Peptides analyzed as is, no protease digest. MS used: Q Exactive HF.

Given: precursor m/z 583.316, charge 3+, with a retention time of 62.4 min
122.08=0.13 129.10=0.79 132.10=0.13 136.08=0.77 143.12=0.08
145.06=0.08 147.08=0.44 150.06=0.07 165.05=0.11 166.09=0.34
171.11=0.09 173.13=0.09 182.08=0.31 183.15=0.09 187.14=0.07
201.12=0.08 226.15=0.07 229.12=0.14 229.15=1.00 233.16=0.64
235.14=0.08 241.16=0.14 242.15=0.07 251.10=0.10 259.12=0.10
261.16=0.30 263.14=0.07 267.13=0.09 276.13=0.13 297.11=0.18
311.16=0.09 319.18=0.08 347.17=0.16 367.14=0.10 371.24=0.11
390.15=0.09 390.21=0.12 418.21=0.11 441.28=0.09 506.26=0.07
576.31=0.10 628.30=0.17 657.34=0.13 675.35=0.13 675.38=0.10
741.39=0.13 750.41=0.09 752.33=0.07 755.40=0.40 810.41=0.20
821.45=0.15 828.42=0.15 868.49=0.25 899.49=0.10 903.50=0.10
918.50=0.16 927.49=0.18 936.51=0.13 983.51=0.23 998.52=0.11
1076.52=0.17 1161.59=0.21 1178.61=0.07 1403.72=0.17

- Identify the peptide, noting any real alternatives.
  EDRNLLSVAYKNVVGA [0.99]

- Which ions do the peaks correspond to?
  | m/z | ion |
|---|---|
| 147.08 | y2 |
| 750.41 | y7 |
| 821.45 | y8 |
| 628.30 | b5 |
| 741.39 | b6 |
| 828.42 | b7 |
| 927.49 | b8 |
| 998.52 | b9 |
| 1161.59 | b10 |
| 1403.72 | b12 |
| 903.50 | y9-NH3 |
| 810.41 | b7-H2O |
| 899.49 | a8 |
| 441.28 | int. KNVV |
| 136.08 | Imm-Y |

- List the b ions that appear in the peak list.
  b5, b6, b7, b8, b9, b10 and b12.

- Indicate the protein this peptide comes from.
  14-3-3 protein eta (YWHAH, Q04917, Homo sapiens), residues 40 to 55.